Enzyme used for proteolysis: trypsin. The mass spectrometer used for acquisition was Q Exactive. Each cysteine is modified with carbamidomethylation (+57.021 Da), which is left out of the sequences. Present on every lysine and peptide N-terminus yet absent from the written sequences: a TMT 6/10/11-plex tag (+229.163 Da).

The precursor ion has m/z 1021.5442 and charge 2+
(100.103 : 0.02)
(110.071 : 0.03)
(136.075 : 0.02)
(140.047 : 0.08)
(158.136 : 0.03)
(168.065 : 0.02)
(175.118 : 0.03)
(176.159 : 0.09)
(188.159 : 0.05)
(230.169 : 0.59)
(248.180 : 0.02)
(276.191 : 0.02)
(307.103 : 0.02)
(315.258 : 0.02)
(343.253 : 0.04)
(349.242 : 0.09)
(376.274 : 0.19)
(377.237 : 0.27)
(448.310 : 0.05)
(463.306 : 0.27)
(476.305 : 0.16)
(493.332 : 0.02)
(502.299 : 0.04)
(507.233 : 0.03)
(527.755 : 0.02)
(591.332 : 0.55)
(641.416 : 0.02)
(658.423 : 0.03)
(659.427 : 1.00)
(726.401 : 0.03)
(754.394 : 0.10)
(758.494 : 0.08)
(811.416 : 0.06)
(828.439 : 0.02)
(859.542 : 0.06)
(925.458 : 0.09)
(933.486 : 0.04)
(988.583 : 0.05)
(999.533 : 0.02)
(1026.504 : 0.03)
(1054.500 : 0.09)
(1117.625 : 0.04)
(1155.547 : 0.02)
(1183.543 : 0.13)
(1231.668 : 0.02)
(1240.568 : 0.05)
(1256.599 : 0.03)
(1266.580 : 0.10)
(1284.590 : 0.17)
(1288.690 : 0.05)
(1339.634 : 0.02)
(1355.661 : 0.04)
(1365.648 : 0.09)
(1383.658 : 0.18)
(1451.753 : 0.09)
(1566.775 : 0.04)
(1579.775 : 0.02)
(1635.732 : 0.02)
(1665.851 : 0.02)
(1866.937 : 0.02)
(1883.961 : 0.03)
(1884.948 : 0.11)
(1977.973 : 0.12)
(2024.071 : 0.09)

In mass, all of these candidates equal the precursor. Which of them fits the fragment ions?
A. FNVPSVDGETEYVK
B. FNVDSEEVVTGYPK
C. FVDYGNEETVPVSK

Which one? C, FVDYGNEETVPVSK.

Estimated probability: 99%
Fragment matches: 376.274: y1 | 463.306: y2 | 659.427: y4 | 758.494: y5 | 859.542: y6 | 988.583: y7 | 1117.625: y8 | 1231.668: y9 | 1288.690: y10 | 1451.753: y11 | 1566.775: y12 | 1665.851: y13 | 377.237: b1 | 476.305: b2 | 591.332: b3 | 754.394: b4 | 811.416: b5 | 925.458: b6 | 1054.500: b7 | 1183.543: b8 | 1284.590: b9 | 1383.658: b10 | 1579.775: b12 | 641.416: y4-18 | 1266.580: b9-18 | 1365.648: b10-18 | 349.242: a1 | 448.310: a2 | 726.401: a4 | 1026.504: a7 | 1155.547: a8 | 1256.599: a9 | 1355.661: a10 | 136.075: Y immonium | 230.169: tag ion